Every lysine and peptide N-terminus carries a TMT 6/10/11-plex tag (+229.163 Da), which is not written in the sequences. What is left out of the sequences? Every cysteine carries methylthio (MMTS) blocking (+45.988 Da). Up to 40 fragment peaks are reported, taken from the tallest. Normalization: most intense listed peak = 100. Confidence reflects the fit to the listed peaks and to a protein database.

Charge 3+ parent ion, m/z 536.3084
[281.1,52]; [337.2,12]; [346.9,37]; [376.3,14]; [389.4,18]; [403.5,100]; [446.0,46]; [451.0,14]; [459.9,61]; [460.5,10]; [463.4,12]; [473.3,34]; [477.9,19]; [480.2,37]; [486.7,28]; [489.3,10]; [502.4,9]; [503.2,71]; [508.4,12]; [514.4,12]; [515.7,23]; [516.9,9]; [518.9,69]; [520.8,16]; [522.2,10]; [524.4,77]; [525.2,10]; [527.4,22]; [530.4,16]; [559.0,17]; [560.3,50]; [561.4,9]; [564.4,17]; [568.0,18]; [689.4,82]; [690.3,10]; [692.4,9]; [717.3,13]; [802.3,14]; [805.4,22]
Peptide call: HLPDLIESGQLR
ID confidence: near certain, 99%
Not ruled out: none
Modifications: only the fixed ones | Calculated mass: 1605.9041 Da | Bonds covered: 6 of 11 | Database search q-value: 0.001 | Protein's organism: Homo sapiens | Neutral mass: 1605.903 Da | Stretches of unproven order: H1-L2, P3-D4, G9-R12
Fragment ions: b4 2+ at 346.9, b5 2+ at 403.5, b6-H2O 2+ at 451.0, b6 2+ at 459.9, y4 at 473.3, b2 at 480.2, b7 2+ at 524.4, prec-H2O 3+ at 530.4, b8-H2O 2+ at 559.0, y5 at 560.3, y5 isotope at 561.4, y10 2+ at 564.4, b8 2+ at 568.0, y6 at 689.4, y6 isotope at 690.3, b4 at 692.4, y7 at 802.3, b5 at 805.4

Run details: In terms of species, the sample is from Homo sapiens. The protease here was trypsin. Instrument = Orbitrap Fusion Lumos; fragmentation = CID. The fragment scans are low resolution (about ±0.5 m/z).